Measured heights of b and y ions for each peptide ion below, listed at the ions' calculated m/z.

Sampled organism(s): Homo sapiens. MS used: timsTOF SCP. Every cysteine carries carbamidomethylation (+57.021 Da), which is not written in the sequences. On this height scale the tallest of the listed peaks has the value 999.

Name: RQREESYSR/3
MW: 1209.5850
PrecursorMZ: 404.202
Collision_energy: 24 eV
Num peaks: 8
262.151 310 y(2)
285.167 418 b(2)
425.214 999 y(3)
512.246 288 y(4)
518.744 480 b(8)++
527.749 243 y(8)++
641.289 186 y(5)
770.332 147 y(6)

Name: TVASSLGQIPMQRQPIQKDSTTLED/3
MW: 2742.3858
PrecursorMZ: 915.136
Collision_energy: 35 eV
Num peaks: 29
201.123 850 b(2)
263.087 373 y(2)
272.160 756 b(3)
359.193 523 b(4)
376.171 355 y(3)
446.225 616 b(5)
477.219 448 y(4)
559.309 756 b(6)
578.267 327 y(5)
616.330 196 b(7)
623.812 663 y(11)++
665.299 504 y(6)
744.389 112 b(8)
749.396 654 b(14)++
765.892 700 y(13)++
780.326 439 y(7)
829.921 541 y(14)++
857.473 486 b(9)
895.441 467 y(15)++
908.421 196 y(8)
918.493 93 b(17)++
943.967 999 y(16)++
1000.510 233 y(17)++
1093.050 327 y(19)++
1149.592 373 y(20)++
1184.618 532 b(22)++
1193.108 672 y(21)++
1236.624 504 y(22)++
1272.142 233 y(23)++

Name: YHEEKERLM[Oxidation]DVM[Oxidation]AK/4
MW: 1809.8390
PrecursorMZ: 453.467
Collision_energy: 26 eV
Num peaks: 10
301.130 365 b(2)
430.172 752 b(3)
464.254 398 y(4)
486.730 999 b(7)++
498.254 774 y(8)++
559.215 859 b(4)
562.776 817 y(9)++
579.281 494 y(5)
616.790 956 b(9)++
797.355 473 b(12)++

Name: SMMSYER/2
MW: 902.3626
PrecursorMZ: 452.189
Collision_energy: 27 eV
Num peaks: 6
219.080 239 b(2)
304.162 328 y(2)
467.225 370 y(3)
554.257 910 y(4)
685.297 999 y(5)
816.338 356 y(6)

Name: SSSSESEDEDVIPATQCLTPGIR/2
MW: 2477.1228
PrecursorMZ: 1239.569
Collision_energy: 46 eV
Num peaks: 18
288.203 534 y(2)
345.224 561 y(3)
442.277 958 y(4)
478.178 287 b(5)
543.325 944 y(5)
565.210 753 b(6)
656.409 985 y(6)
694.253 630 b(7)
809.280 150 b(8)
816.440 999 y(7)
938.322 684 b(9)
944.498 137 y(8)
1045.546 123 y(9)
1053.349 657 b(10)
1152.417 630 b(11)
1213.636 287 y(11)
1265.502 342 b(12)
1326.720 465 y(12)

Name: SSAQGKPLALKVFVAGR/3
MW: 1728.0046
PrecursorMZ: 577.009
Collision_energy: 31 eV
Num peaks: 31
232.140 216 y(2)
246.108 159 b(3)
303.178 136 y(3)
374.167 121 b(4)
385.214 155 b(8)++
388.742 182 y(7)++
402.246 233 y(4)
431.188 199 b(5)
445.285 49 y(8)++
480.803 144 y(9)++
541.322 193 b(11)++
549.314 999 y(5)
559.283 87 b(6)
585.872 226 y(11)++
590.856 260 b(12)++
648.383 419 y(6)
649.919 129 y(12)++
656.336 57 b(7)
664.390 104 b(13)++
678.430 195 y(13)++
713.924 85 b(14)++
742.459 110 y(14)++
769.420 140 b(8)
776.478 129 y(7)
777.978 159 y(15)++
821.494 102 y(16)++
840.457 82 b(9)
889.562 116 y(8)
953.541 64 b(10)
960.599 97 y(9)
1073.683 36 y(10)

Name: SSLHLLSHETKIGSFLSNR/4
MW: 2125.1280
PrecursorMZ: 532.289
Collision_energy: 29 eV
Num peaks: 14
376.194 894 y(3)
425.214 268 b(4)
438.240 634 b(8)++
489.278 999 y(4)
511.293 593 y(9)++
538.298 682 b(5)
553.285 495 b(10)++
617.333 739 b(11)++
636.346 276 y(5)
651.382 487 b(6)
673.875 861 b(12)++
723.378 211 y(6)
738.414 569 b(7)
780.400 203 y(7)

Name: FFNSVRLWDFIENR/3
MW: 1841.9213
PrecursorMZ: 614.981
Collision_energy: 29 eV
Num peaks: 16
289.162 559 y(2)
295.144 526 b(2)
339.682 329 y(5)++
409.187 289 b(3)
418.204 624 y(3)
531.289 250 y(4)
583.293 467 b(9)++
624.828 513 y(9)++
656.827 368 b(10)++
674.362 519 y(10)++
678.357 710 y(5)
717.878 999 y(11)++
774.900 914 y(12)++
793.384 322 y(6)
848.434 289 y(13)++
979.463 138 y(7)

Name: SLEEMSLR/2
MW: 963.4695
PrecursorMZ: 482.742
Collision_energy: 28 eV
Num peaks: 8
201.123 392 b(2)
330.166 181 b(3)
375.235 999 y(3)
459.209 245 b(4)
506.276 225 y(4)
635.318 416 y(5)
764.361 617 y(6)
877.445 44 y(7)

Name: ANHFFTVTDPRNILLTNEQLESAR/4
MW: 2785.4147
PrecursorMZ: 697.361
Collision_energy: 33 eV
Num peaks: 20
323.146 717 b(3)
333.188 999 y(3)
416.712 532 y(7)++
462.231 672 y(4)
470.215 519 b(4)
524.257 403 y(9)++
575.315 634 y(5)
617.283 653 b(5)
700.839 589 b(12)++
703.373 493 y(6)
718.331 327 b(6)
757.381 397 b(13)++
813.923 314 b(14)++
817.399 333 b(7)
832.416 519 y(7)
870.465 423 b(15)++
920.989 173 b(16)++
946.459 64 y(8)
978.010 179 b(17)++
1033.474 224 b(9)

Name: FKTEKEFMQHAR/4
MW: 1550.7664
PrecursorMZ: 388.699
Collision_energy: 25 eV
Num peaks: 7
246.156 999 y(2)
276.171 564 b(2)
383.215 427 y(3)
511.274 465 y(4)
523.764 519 y(8)++
642.314 557 y(5)
789.382 252 y(6)

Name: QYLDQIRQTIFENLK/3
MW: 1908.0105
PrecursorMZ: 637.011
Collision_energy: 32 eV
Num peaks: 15
260.197 428 y(2)
292.129 582 b(2)
374.240 582 y(3)
503.282 626 y(4)
520.240 241 b(4)
523.275 724 b(8)++
574.825 351 y(9)++
631.367 692 y(10)++
650.351 209 y(5)
695.396 692 y(11)++
752.910 724 y(12)++
809.452 999 y(13)++
890.983 560 y(14)++
992.541 724 y(8)
1261.726 99 y(10)

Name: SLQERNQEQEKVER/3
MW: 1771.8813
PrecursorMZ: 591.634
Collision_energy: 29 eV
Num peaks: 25
266.166 845 y(4)++
304.162 739 y(2)
394.717 577 y(6)++
403.230 999 y(3)
428.717 874 b(7)++
459.238 615 y(7)++
493.239 490 b(8)++
523.267 864 y(8)++
531.325 845 y(4)
580.289 817 y(9)++
614.326 423 b(5)
658.339 605 y(10)++
660.367 932 y(5)
722.861 836 y(11)++
728.369 317 b(6)
735.371 355 b(12)++
786.890 663 y(12)++
788.426 442 y(6)
799.892 509 b(13)++
843.432 509 y(13)++
856.427 317 b(7)
917.469 355 y(7)
985.470 115 b(8)
1113.528 432 b(9)
1159.570 259 y(9)

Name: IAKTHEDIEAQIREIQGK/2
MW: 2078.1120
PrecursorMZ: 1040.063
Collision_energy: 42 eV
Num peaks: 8
332.193 506 y(3)
414.271 999 b(4)
445.277 575 y(4)
551.330 999 b(5)
574.320 123 y(5)
680.373 315 b(6)
795.400 410 b(7)
1042.600 794 y(9)